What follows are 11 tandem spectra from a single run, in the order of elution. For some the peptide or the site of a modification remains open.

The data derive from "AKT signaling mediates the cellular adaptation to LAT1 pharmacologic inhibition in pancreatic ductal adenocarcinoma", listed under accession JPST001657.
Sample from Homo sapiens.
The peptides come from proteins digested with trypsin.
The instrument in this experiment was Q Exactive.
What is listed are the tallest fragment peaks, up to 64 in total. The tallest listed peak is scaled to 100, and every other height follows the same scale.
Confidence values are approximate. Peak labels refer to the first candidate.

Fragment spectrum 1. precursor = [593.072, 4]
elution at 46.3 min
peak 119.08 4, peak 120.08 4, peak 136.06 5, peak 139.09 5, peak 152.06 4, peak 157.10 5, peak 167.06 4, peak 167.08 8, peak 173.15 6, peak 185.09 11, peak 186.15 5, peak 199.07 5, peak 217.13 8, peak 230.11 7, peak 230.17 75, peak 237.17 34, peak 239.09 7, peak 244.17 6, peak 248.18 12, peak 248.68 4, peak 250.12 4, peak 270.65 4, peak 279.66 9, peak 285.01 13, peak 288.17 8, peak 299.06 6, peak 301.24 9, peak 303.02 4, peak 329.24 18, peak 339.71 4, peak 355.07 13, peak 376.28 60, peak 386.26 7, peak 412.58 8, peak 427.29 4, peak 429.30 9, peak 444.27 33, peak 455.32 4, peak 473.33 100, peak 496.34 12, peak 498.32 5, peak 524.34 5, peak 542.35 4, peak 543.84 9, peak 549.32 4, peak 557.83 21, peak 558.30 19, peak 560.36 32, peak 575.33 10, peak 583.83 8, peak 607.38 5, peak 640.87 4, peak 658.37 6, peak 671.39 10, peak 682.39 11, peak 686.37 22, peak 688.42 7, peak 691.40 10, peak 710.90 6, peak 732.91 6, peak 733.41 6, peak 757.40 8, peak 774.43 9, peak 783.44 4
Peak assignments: {"y1 +K[TMT6plex]": 376.28, "y2 +P": 473.33, "y2^2": 237.17, "y3 +S": 560.36, "y4 +Q": 688.42, "b1 +[TMT6plex]-V": 329.24, "b2 +D": 444.27, "b3 +N": 558.30, "b4 +Q": 686.37, "b5 +A": 757.40, "b6^2 +K[TMT6plex]": 557.83, "y2-H2O": 455.32, "y3-H2O": 542.35, "y4-NH3": 671.39, "b6-NH3^2": 549.32, "b8-H3PO4^2": 640.87, "b9-H3PO4^2": 691.40, "a1": 301.24, "a4": 658.37, "internal-SP-CO": 157.10, "internal-SP-H2O": 167.08, "internal-SP": 185.09, "internal-TQ": 230.11, "internal-AK[TMT6plex]": 429.30, "cleaved tag": 230.17}
Matches:
#1 [TMT6plex]-VDNQAK[TMT6plex]S[Phospho]PTTTQSPK[TMT6plex]	highly likely
#2 [TMT6plex]-VDNQAK[TMT6plex]SPT[Phospho]TTQSPK[TMT6plex]	less likely
Positional isomers that this scan does not fully resolve.
Species: Homo sapiens
Precursor neutral mass: 2368.259 Da
Residues the ladder does not order: S7-T11

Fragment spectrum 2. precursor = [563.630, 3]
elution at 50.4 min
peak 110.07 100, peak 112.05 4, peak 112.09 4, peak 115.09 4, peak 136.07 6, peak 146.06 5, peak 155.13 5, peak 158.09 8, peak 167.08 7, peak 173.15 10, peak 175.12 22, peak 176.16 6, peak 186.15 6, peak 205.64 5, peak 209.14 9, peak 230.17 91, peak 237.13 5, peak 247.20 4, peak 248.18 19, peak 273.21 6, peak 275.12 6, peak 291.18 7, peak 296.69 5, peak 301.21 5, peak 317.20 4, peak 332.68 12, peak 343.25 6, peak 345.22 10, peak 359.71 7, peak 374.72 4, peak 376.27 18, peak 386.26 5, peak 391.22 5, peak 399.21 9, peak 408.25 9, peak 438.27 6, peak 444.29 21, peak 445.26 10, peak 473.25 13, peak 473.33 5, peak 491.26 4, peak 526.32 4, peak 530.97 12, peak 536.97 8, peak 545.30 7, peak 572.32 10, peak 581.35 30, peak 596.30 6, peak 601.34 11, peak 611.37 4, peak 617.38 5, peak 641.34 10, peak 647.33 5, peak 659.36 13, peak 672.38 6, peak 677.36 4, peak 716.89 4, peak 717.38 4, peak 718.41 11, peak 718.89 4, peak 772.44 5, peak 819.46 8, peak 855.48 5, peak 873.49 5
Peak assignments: {"y1 +R": 175.12, "y3 +GL": 345.22, "y4 +V": 444.29, "y5 +H": 581.35, "y5^2": 291.18, "y6 +H": 718.41, "y6^2": 359.71, "y7 +T": 819.46, "b1 +[TMT6plex]-S": 317.20, "b3 +SS": 491.26, "y1-NH3": 158.09, "b3-H2O": 473.25, "b4-H2O": 572.32, "b5-H3PO4": 659.36, "b6-H3PO4": 772.44, "b7-H3PO4": 873.49, "precursor-H3PO4^3": 530.97, "internal-HV-CO": 209.14, "internal-HV": 237.13, "internal-HH": 275.12, "imm. H": 110.07, "imm. R-NH3": 112.09, "cleaved tag": 230.17}
Matches:
#1 [TMT6plex]-SSSVS[Phospho]LTHHVGLR	more likely than not
#2 [TMT6plex]-SS[Phospho]SVSLTHHVGLR	less likely
#3 [TMT6plex]-SSS[Phospho]VSLTHHVGLR	less likely
#4 [TMT6plex]-SSSVSLT[Phospho]HHVGLR	less likely
Positional isomers that this scan does not fully resolve.
Species: Homo sapiens
Precursor neutral mass: 1687.868 Da

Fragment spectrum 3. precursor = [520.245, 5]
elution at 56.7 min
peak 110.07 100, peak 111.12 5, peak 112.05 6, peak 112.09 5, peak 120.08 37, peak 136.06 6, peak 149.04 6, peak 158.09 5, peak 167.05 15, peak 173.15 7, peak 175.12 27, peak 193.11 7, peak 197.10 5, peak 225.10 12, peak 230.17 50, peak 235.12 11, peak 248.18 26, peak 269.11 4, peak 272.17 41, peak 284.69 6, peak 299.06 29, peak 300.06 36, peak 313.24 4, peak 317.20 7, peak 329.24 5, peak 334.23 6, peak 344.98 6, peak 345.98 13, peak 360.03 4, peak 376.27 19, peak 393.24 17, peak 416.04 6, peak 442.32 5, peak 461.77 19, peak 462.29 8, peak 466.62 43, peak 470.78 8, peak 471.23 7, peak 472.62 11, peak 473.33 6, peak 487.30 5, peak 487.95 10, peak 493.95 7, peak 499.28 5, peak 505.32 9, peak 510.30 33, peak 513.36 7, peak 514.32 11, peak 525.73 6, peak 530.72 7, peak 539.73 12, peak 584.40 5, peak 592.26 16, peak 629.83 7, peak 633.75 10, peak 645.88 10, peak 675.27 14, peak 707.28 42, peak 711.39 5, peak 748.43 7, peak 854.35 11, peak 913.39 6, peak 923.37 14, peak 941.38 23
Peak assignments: {"y1 +R": 175.12, "y2 +P": 272.17, "b1 +[TMT6plex]-S": 317.20, "b3 +C[Carbamidomethyl]D": 592.26, "b4 +D": 707.28, "b5 +F": 854.35, "b6 +S": 941.38, "b7^2 +H": 539.73, "b9^2 +MG": 633.75, "y1-NH3": 158.09, "y5-H3PO4^2": 393.24, "y6-H3PO4^2": 461.77, "y7-H3PO4^2": 510.30, "y10-H3PO4^2": 645.88, "y11-H3PO4^2": 711.39, "b6-H2O": 923.37, "b7-H2O^2": 530.72, "b10-H2O^2": 675.27, "a6": 913.39, "internal-SH-CO": 197.10, "internal-SH": 225.10, "internal-PH": 235.12, "internal-HM": 269.11, "imm. H": 110.07, "imm. R-NH3": 112.09, "imm. F": 120.08, "cleaved tag": 230.17}
Matches:
#1 [TMT6plex]-SC[Carbamidomethyl]DDFSHMGTLPHSK[TMT6plex]S[Phospho]PR	highly likely
#2 [TMT6plex]-SC[Carbamidomethyl]DDFSHMGTLPHS[Phospho]K[TMT6plex]SPR	less likely
Positional isomers that this scan does not fully resolve.
Species: Homo sapiens
Precursor neutral mass: 2596.189 Da
Residues the ladder does not order: C2-D3, M8-G9, T10-S16

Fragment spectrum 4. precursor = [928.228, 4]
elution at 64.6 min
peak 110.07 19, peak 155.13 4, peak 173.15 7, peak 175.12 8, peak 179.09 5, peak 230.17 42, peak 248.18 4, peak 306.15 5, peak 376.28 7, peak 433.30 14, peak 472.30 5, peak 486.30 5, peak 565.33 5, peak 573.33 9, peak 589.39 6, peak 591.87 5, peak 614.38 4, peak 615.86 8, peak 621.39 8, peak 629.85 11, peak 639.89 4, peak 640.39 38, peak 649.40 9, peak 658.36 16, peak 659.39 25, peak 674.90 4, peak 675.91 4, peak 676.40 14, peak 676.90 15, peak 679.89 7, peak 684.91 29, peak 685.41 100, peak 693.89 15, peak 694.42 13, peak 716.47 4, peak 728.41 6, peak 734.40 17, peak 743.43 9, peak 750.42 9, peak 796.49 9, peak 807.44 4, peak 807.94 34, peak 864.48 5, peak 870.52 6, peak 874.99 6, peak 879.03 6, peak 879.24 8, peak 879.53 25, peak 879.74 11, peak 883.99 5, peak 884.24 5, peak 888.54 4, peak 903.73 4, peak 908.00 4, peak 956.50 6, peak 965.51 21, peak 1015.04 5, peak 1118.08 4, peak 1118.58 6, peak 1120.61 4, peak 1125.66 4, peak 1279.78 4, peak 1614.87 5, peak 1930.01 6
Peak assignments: {"y1 +K[TMT6plex]": 376.28, "y2 +G": 433.30, "y4 +PE": 659.39, "b2 +[TMT6plex]-EK[TMT6plex]": 716.47, "b5^2 +GPT": 486.30, "b7^2 +TG": 565.33, "b8^2 +E": 629.85, "b9^2 +G": 658.36, "b10^2 +A": 693.89, "b11^2 +L": 750.42, "b12 +D": 1614.87, "b12^2": 807.94, "b13^2 +L": 864.48, "b14^2 +S": 908.00, "b15 +D": 1930.01, "b15^2": 965.51, "b16^2 +V": 1015.04, "y5-H3PO4": 728.41, "y7-H3PO4^2": 591.87, "y8-H3PO4": 1279.78, "y8-H3PO4^2": 640.39, "b15-H2O^2": 956.50, "b18-H3PO4^2": 1118.08, "precursor-H3PO4^4": 903.73, "imm. H": 110.07, "cleaved tag": 230.17, "b18-H3PO4^2+i": 1118.58}
Matches:
#1 [TMT6plex]-EK[TMT6plex]GPTTGEGALDLSDVHS[Phospho]PPK[TMT6plex]S[Phospho]PEGK[TMT6plex]	almost certain
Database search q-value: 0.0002
Species: Homo sapiens
Precursor neutral mass: 3708.883 Da
Residues the ladder does not order: E1-K2, G3-T5, T6-G7, H17-S22, P23-E24

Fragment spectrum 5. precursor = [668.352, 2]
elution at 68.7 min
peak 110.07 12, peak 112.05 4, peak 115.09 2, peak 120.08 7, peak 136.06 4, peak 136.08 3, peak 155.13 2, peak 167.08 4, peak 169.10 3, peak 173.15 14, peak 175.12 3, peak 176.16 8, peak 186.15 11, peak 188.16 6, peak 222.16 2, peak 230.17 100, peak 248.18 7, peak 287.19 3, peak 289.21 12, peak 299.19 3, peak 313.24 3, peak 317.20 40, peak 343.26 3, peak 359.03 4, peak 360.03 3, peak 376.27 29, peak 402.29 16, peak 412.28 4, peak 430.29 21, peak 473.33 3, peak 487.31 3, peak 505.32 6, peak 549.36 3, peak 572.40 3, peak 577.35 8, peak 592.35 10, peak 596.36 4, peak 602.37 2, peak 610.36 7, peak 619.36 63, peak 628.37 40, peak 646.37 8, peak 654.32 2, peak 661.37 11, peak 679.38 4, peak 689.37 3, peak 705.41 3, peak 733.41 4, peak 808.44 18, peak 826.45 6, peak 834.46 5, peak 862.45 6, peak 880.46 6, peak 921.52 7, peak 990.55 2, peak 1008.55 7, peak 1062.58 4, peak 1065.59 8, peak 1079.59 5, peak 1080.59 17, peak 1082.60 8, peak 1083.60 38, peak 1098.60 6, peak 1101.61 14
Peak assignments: {"y1 +K[TMT6plex]": 376.27, "y2 +E": 505.32, "y3 +S": 592.35, "b1 +[TMT6plex]-S": 317.20, "b2 +I": 430.29, "b3 +F": 577.35, "y2-H2O": 487.31, "y4-H3PO4": 661.37, "y5-H3PO4": 808.44, "y6-H3PO4": 921.52, "b2-H2O": 412.28, "b4-H3PO4": 646.37, "b5-H3PO4": 733.41, "b6-H3PO4": 862.45, "a1": 289.21, "a2": 402.29, "a3": 549.36, "precursor-H3PO4^2": 619.36, "imm. F": 120.08, "cleaved tag": 230.17}
Matches:
#1 [TMT6plex]-SIFS[Phospho]SEK[TMT6plex]	almost certain
Species: Homo sapiens
Precursor neutral mass: 1334.689 Da
Residues the ladder does not order: none

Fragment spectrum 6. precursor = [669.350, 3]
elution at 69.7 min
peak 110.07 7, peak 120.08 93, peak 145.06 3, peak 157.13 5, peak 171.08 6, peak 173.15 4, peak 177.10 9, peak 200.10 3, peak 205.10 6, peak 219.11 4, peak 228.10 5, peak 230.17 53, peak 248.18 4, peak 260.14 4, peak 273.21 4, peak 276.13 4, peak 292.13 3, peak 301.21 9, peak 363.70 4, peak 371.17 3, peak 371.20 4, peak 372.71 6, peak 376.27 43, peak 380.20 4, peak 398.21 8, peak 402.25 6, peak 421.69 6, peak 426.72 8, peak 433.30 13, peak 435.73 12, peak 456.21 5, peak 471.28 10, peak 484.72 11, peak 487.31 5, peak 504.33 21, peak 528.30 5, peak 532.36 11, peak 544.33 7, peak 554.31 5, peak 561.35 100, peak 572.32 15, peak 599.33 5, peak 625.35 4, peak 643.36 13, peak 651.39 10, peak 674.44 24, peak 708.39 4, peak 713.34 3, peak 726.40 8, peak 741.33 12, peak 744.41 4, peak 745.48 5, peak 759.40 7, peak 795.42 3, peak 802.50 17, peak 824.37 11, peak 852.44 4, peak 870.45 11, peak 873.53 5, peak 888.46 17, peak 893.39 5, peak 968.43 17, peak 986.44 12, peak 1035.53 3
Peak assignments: {"y1 +K[TMT6plex]": 376.27, "y2 +Q": 504.33, "y3 +G": 561.35, "y4 +I": 674.44, "y5 +A": 745.48, "y6 +G": 802.50, "y7 +A": 873.53, "b1 +[TMT6plex]-A": 301.21, "b2 +T": 402.25, "b5 +S[Phospho]TA": 741.33, "b8 +TSG": 986.44, "y2-NH3": 487.31, "y3-NH3": 544.33, "b3-H3PO4": 471.28, "b4-H3PO4": 572.32, "b5-H3PO4": 643.36, "b6-H3PO4": 744.41, "b6-H2O": 824.37, "b8-H3PO4": 888.46, "b8-H2O": 968.43, "b9-H3PO4": 1035.53, "a1": 273.21, "a5": 713.34, "internal-SG": 145.06, "internal-GF-CO": 177.10, "internal-AGA": 200.10, "internal-GF": 205.10, "internal-FA": 219.11, "internal-GFA": 276.13, "internal-SGF": 292.13, "imm. F": 120.08, "cleaved tag": 230.17}
Matches:
#1 [TMT6plex]-ATS[Phospho]TATSGFAGAIGQK[TMT6plex]	more likely than not
#2 [TMT6plex]-ATST[Phospho]ATSGFAGAIGQK[TMT6plex]	less likely
Positional isomers that this scan does not fully resolve.
Species: Homo sapiens
Precursor neutral mass: 2005.028 Da

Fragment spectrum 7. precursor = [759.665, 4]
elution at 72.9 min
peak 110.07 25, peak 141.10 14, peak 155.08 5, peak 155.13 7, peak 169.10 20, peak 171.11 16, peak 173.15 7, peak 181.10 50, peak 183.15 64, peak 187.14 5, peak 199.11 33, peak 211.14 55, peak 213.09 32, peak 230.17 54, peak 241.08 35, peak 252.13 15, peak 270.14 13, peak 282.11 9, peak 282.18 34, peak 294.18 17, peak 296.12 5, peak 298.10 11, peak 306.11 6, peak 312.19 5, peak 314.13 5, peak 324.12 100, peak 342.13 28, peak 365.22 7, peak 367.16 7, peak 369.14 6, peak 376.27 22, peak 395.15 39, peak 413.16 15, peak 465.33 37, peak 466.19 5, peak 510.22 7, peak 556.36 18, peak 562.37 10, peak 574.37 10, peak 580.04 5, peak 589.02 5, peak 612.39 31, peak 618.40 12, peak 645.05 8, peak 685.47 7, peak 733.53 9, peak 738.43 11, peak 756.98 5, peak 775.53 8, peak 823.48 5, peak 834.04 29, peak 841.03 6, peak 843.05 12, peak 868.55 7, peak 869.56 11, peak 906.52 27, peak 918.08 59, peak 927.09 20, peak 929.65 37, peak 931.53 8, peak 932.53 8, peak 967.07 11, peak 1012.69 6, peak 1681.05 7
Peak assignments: {"y1 +K[TMT6plex]": 376.27, "y2 +K[TMT6plex]": 733.53, "y4 +PV": 929.65, "y4^2": 465.33, "y9^3": 589.02, "y11^2 +PA": 967.07, "y11^3": 645.05, "y5-H3PO4": 1012.69, "y6-H3PO4^2": 685.47, "y9-H3PO4^2": 834.04, "y10-H3PO4^2": 869.56, "y11-H3PO4^2": 918.08, "b2-H2O": 241.08, "b3-H3PO4": 342.13, "b4-H3PO4": 413.16, "b5-H3PO4": 510.22, "internal-APT-H2O": 252.13, "internal-APT": 270.14, "internal-APL": 282.18, "internal-PTI-H2O": 294.18, "internal-PTI": 312.19, "internal-PAPAEK[TMT6plex]": 823.48, "cleaved tag": 230.17}
Matches:
#1 [Acetyl]-SET[Phospho]APLAPTIPAPAEK[TMT6plex]T[Phospho]PVK[TMT6plex]K[TMT6plex]	about even
#2 [Acetyl]-S[Phospho]ETAPLAPTIPAPAEK[TMT6plex]T[Phospho]PVK[TMT6plex]K[TMT6plex]	about even
#3 [Acetyl]-SETAPLAPT[Phospho]IPAPAEK[TMT6plex]T[Phospho]PVK[TMT6plex]K[TMT6plex]	less likely
Positional isomers that this scan does not fully resolve.
Species: Homo sapiens
Precursor neutral mass: 3034.631 Da

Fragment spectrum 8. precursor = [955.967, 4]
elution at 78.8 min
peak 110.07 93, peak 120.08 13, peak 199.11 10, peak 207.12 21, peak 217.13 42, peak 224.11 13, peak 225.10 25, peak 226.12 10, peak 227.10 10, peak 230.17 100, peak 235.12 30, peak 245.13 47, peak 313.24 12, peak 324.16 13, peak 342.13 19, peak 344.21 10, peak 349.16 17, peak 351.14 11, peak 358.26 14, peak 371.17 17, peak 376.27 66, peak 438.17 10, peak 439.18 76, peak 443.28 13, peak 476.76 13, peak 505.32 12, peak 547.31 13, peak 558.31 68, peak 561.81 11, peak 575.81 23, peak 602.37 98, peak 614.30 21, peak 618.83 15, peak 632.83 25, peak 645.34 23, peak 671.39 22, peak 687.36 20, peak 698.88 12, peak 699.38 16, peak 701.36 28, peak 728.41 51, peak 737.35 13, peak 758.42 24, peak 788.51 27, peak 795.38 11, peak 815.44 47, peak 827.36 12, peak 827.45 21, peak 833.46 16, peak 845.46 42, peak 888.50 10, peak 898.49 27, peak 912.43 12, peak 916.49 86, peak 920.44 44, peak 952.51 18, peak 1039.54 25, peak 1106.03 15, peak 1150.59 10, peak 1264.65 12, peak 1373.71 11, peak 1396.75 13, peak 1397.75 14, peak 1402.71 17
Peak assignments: {"y1 +K[TMT6plex]": 376.27, "y2 +E": 505.32, "y3 +P": 602.37, "b1 +[TMT6plex]-N": 344.21, "b2 +V": 443.28, "b3 +D": 558.31, "b4 +S": 645.34, "b5 +L": 758.42, "b6 +S": 845.46, "b7 +A": 916.49, "b9 +PH": 1150.59, "b9^2": 575.81, "b10 +N": 1264.65, "b10^2": 632.83, "b11^2 +H": 701.36, "b15^2": 920.44, "y1-H2O": 358.26, "y4-H3PO4": 671.39, "y5-H3PO4": 728.41, "y6-H3PO4": 815.44, "y7-H3PO4": 952.51, "y7-H3PO4^2": 476.76, "y8-H3PO4": 1039.54, "y11-H3PO4": 1396.75, "y11-H3PO4^2": 698.88, "b6-H2O": 827.45, "b7-H2O": 898.49, "b19-NH3^2": 1106.03, "a7": 888.50, "internal-PE-CO": 199.11, "internal-PH-CO": 207.12, "internal-PF-CO": 217.13, "internal-SH": 225.10, "internal-PE": 227.10, "internal-PH": 235.12, "internal-PF": 245.13, "internal-PPE": 324.16, "internal-PED": 342.13, "internal-PHN": 349.16, "internal-PPED": 439.18, "imm. H": 110.07, "imm. F": 120.08, "cleaved tag": 230.17, "y11-H3PO4^2+i": 699.38, "y11-H3PO4+i": 1397.75}
Matches:
#1 [TMT6plex]-NVDSLSAPHNHPPEDPFGSVPFISHSGS[Phospho]PEK[TMT6plex]	almost certain
Species: Homo sapiens
Precursor neutral mass: 3819.839 Da
Residues the ladder does not order: P8-H9, P12-D15, P16-S28

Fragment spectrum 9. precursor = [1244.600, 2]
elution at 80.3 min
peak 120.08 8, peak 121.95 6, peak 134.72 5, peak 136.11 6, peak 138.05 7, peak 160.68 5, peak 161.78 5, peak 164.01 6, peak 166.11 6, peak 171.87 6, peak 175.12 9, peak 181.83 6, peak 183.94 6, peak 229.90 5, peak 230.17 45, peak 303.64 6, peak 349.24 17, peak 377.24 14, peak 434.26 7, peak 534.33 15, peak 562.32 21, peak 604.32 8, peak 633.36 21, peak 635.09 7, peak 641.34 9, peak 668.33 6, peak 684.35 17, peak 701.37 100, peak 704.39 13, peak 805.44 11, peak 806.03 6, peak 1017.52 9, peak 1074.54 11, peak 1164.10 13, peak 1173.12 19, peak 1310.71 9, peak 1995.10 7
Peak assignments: {"y1 +R": 175.12, "y5": 604.32, "y6 +P": 701.37, "b1 +[TMT6plex]-F": 377.24, "b2 +G": 434.26, "b3 +Q": 562.32, "b4 +A": 633.36, "b5 +A": 704.39, "b6 +T": 805.44, "y6-NH3": 684.35, "b8-CH4SO": 1017.52, "b9-CH4SO": 1074.54, "a1": 349.24, "a3": 534.33, "imm. F": 120.08, "cleaved tag": 230.17}
Matches:
#1 [TMT6plex]-FGQAATM[Oxidation]EGIGAIGGT[Phospho]PPAFNR	highly likely
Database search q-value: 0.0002
Species: Homo sapiens
Precursor neutral mass: 2487.185 Da
Residues the ladder does not order: M7-T16, P18-N21

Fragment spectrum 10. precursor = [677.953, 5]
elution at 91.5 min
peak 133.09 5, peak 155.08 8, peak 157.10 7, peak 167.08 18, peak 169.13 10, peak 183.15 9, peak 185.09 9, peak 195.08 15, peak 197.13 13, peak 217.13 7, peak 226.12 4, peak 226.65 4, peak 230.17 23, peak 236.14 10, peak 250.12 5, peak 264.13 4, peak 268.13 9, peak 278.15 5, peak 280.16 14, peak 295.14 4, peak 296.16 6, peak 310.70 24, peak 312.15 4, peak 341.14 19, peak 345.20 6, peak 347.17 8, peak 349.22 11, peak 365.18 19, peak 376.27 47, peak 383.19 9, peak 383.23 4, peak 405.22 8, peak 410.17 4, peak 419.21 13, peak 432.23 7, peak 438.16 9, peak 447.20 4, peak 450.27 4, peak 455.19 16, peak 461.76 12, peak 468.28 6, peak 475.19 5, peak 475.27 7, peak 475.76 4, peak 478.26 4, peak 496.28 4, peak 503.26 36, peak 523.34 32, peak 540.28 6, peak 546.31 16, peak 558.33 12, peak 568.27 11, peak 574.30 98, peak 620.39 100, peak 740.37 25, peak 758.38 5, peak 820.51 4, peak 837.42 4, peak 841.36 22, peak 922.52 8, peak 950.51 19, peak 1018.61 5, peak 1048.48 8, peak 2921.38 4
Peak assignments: {"y1 +K[TMT6plex]": 376.27, "y2 +F": 523.34, "y3 +P": 620.39, "y3^2": 310.70, "y5 +SI": 820.51, "y7 +PT": 1018.61, "y8^2 +P": 558.33, "b1 +[TMT6plex]-D": 345.20, "b2 +S": 432.23, "b3 +A": 503.26, "b4 +A": 574.30, "b8": 1048.48, "b6-H3PO4": 740.37, "b7-H3PO4": 837.42, "b8-H3PO4": 950.51, "a3": 475.27, "a4": 546.31, "internal-PG": 155.08, "internal-SP-CO": 157.10, "internal-SP-H2O": 167.08, "internal-PV-CO": 169.13, "internal-SP": 185.09, "internal-PV": 197.13, "internal-PGA": 226.12, "internal-PPT-H2O": 278.15, "internal-PPT": 296.16, "internal-DPV": 312.15, "internal-PGAD": 341.14, "internal-ADPV": 383.19, "internal-PVVS": 383.23, "internal-PGADN": 455.19, "internal-PS[Phospho]PI": 475.19, "internal-PPTSI": 496.28, "internal-PGADNL": 568.27, "cleaved tag": 230.17}
Matches:
#1 [TMT6plex]-DSAAPS[Phospho]PIPGADNLSADPVVSPPTSIPFK[TMT6plex]	highly likely
Species: Homo sapiens
Precursor neutral mass: 3384.729 Da
Residues the ladder does not order: P5-I8, P9-S21, P23-T24, S25-I26

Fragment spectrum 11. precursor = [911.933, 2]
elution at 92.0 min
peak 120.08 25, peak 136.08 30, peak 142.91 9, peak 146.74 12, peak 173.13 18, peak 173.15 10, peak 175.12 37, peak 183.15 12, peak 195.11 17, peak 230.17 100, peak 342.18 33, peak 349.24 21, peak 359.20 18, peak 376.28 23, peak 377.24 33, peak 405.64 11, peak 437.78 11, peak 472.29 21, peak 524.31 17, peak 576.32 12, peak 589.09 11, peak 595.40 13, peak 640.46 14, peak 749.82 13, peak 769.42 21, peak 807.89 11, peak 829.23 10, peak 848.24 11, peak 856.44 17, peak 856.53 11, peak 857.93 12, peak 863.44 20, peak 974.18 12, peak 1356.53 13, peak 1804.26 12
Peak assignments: {"y1 +R": 175.12, "y3 +PS": 359.20, "y4 +L": 472.29, "y7 +PAE": 769.42, "y8 +S": 856.44, "b1 +[TMT6plex]-F": 377.24, "b2 +F": 524.31, "y3-NH3": 342.18, "a1": 349.24, "imm. F": 120.08, "cleaved tag": 230.17}
Matches:
#1 [TMT6plex]-FFT[Phospho]FDSPAELPSR	more likely than not
#2 [TMT6plex]-FFTFDS[Phospho]PAELPSR	less likely
Positional isomers that this scan does not fully resolve.
Species: Homo sapiens
Precursor neutral mass: 1821.851 Da